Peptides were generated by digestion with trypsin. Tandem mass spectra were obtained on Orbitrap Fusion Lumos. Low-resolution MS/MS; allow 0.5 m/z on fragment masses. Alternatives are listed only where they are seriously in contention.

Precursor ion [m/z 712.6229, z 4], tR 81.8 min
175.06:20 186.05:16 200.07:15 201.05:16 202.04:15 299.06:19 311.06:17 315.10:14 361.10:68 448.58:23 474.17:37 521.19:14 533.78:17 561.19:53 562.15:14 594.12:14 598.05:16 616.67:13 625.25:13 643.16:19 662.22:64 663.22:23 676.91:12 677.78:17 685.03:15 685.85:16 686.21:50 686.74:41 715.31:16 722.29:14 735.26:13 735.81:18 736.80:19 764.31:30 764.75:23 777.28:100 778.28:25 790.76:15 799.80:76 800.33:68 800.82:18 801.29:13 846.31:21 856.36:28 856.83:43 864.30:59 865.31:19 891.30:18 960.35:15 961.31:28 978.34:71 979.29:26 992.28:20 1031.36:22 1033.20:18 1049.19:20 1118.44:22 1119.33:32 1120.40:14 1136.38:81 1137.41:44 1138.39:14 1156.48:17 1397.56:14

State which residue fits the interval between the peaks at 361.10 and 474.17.
Gap: 113.07 | Match: leucine or isoleucine (L/I) | Residue mass: 113.08

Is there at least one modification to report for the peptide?
No modifications to list.

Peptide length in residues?
Number of residues: 28.

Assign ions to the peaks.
[(175.06, "y(1)"), (361.10, "y(3)"), (474.17, "y(4)"), (561.19, "y(5)"), (662.22, "y(6)"), (777.28, "y(7)"), (864.30, "y(8)"), (978.34, "y(9)"), (1136.38, "y(11)"), (625.25, "y(12)++"), (315.10, "b(3)"), (715.31, "b(7)"), (686.21, "b(13)++"), (735.81, "b(14)++"), (764.31, "b(15)++"), (799.80, "b(16)++"), (533.78, "b(16)+++"), (856.83, "b(17)++"), (846.31, "y(8)-H2O"), (960.35, "y(9)-H2O"), (961.31, "y(9)-NH3"), (1031.36, "y(10)-H2O"), (1118.44, "y(11)-H2O"), (562.15, "y(5) iso1"), (663.22, "y(6) iso1"), (778.28, "y(7) iso1"), (865.31, "y(8) iso1"), (979.29, "y(9) iso1"), (1137.41, "y(11) iso1")]

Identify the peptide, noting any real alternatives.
{"VSKPTTTSKEIAQVGAISANSDTSIGER": "secure"}

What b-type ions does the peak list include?
b3, b7, b13, b14, b15, b16 and b17.

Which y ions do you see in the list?
y1, y3, y4, y5, y6, y7, y8, y9, y11 and y12.

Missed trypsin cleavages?
1 left uncut: after K9.

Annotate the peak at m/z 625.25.
m/z 625.25 represents y(12)++, namely the last 12 residues (ISANSDTSIGER), charge 2+.